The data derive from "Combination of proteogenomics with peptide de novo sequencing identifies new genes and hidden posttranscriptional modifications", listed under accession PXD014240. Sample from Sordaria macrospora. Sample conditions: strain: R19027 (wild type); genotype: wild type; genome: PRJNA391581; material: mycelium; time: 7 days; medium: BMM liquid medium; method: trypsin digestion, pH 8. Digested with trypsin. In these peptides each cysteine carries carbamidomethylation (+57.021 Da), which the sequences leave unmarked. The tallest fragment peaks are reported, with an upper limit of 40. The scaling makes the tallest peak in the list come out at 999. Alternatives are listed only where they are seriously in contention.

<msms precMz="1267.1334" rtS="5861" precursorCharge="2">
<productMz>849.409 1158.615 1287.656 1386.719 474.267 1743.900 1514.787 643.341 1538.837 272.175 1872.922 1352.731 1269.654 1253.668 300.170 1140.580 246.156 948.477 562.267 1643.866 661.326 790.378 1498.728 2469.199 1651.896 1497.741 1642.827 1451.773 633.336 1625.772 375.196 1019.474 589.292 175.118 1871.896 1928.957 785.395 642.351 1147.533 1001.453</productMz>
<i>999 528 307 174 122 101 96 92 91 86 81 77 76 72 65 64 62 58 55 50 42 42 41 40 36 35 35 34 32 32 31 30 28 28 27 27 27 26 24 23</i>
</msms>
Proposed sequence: WIFDVETQQVEPLVPYDVEAR - almost certain, 99%
Molecular formula: C117H173N27O36 | Precursor error: -0.6 ppm | Intensity explained: 81% | Cleavages seen: 16 of 20 | From protein: Probable dipeptidyl-aminopeptidase B (SMACR_05958, A0A8S8ZUQ2) | Protein positions: 267-287 | Protein's organism: Sordaria macrospora | Termini: one end was not made by the enzyme | Residues whose order the peaks leave open: W1-I2, F3-D4, P12-L13, P15-Y16
Interpreted peaks: 849.41 = y(7), 1158.62 = y(10), 1287.66 = y(11), 1386.72 = y(12), 474.27 = y(4), 1743.90 = y(15), 1514.79 = y(13), 272.18 = a(2), 1872.92 = y(16), 1269.65 = y(11)-18, 300.17 = b(2), 246.16 = y(2), 948.48 = y(8), 562.27 = b(4), 661.33 = b(5), 790.38 = b(6), 1497.74 = y(13)-17, 1642.83 = y(14), 633.34 = a(5), 375.20 = y(3), 1019.47 = b(8), 589.29 = y(5), 175.12 = y(1), 1147.53 = b(9), 1001.45 = b(8)-18